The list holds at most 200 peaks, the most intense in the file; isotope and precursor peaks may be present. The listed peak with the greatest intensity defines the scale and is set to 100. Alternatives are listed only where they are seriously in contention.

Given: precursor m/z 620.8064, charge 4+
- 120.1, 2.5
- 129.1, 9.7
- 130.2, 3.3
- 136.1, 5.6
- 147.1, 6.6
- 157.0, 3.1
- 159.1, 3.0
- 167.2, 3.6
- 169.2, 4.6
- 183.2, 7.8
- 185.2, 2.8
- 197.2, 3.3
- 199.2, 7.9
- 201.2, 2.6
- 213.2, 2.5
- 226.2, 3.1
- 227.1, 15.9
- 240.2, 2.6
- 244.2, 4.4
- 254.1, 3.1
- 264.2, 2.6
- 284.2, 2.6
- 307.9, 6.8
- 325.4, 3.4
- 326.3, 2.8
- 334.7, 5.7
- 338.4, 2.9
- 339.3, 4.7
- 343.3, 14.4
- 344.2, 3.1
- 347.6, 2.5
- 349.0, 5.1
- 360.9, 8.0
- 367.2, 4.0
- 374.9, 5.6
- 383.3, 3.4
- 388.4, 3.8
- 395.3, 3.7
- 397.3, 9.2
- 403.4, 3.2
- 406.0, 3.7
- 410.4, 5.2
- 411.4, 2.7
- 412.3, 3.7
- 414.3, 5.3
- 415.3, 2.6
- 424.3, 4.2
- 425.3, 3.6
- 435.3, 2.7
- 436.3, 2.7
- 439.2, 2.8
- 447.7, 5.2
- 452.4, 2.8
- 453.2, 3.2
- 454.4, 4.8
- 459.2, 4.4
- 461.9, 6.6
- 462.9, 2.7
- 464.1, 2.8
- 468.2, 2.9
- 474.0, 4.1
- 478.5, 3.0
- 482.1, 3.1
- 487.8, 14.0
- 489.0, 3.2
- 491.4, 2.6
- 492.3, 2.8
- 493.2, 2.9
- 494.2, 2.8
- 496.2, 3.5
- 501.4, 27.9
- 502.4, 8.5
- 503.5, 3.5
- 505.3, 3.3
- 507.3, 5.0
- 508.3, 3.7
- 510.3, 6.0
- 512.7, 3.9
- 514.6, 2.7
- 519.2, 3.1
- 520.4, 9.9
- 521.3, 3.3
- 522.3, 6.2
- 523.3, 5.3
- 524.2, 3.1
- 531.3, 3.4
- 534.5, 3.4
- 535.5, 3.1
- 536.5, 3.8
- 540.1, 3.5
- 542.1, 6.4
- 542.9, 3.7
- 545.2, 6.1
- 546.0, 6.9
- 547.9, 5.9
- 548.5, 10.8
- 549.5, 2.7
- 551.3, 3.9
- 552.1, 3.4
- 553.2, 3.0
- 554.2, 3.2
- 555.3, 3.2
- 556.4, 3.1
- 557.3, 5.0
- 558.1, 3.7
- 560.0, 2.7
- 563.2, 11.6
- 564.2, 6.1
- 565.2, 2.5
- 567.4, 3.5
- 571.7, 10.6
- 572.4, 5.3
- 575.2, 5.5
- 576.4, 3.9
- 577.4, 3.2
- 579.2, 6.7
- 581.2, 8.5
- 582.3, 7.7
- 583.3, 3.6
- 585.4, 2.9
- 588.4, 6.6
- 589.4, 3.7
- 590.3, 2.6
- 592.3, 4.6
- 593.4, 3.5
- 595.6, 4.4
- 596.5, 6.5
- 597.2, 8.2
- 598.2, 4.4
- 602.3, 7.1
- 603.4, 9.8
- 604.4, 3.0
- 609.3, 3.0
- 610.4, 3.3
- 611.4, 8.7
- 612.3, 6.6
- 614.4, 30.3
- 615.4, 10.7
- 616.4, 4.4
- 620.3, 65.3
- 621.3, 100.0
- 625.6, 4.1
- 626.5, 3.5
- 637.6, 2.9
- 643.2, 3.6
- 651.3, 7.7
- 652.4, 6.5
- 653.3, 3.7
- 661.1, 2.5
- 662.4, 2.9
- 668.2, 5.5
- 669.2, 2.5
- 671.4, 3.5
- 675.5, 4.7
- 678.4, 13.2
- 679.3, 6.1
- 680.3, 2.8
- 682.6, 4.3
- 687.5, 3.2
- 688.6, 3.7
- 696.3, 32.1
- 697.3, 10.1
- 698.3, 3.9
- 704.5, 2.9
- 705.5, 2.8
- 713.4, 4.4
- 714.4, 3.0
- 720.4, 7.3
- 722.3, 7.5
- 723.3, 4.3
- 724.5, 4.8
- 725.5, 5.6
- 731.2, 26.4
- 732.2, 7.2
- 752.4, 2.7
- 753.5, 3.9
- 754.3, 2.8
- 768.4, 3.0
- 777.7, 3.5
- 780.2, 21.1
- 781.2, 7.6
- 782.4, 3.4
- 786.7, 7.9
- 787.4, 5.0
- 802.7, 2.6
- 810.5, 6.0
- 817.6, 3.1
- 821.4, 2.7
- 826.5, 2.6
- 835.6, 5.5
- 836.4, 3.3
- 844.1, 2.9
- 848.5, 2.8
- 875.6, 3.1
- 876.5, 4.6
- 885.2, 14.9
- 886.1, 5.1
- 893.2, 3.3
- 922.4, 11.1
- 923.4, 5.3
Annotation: 147.1 y1 | 343.3 y3 | 414.3 y4 | 501.4 y5 | 614.4 y6 | 810.5 y8 | 780.2 y14(2+) | 520.4 y14(3+) | 244.2 b2 | 496.2 b4 | 597.2 b5 | 696.3 b6 | 922.4 b8 | 129.1 y1-18 | 227.1 b2-17 | 885.2 b16-98(2+) | 397.3 b7(2+) or y4-17 | 502.4 y5 iso1 | 615.4 y6 iso1 | 697.3 b6 iso1 | 923.4 b8 iso1
Putative peptide: DQDHTVPEPLKNES[Phospho]PVISAPVK (0.99)
Error: -1.2 ppm | Bond coverage: 11 of 21 | Protein match: Microtubule-associated protein 6 (MAP6, Q96JE9) | Location: 506-527 | Organism: Homo sapiens | Neutral mass: 2479.196 Da | Order not shown by the fragments: D1-Q2, D3-H4, P7-E8, P9-S14, P15-V16, P20-V21

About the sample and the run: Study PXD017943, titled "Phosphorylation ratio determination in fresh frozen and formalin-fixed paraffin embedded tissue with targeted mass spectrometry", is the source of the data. This sample is of Homo sapiens origin. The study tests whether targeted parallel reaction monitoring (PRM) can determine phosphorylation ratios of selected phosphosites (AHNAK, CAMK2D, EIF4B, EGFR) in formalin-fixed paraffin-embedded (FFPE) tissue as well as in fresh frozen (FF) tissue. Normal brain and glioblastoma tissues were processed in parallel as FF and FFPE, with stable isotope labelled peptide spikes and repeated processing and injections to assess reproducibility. Experimental condition: material: fresh frozen brain tissue; clinical group: normal brain. Instrument: Orbitrap Fusion Lumos. Fragment tolerance: 0.5 m/z.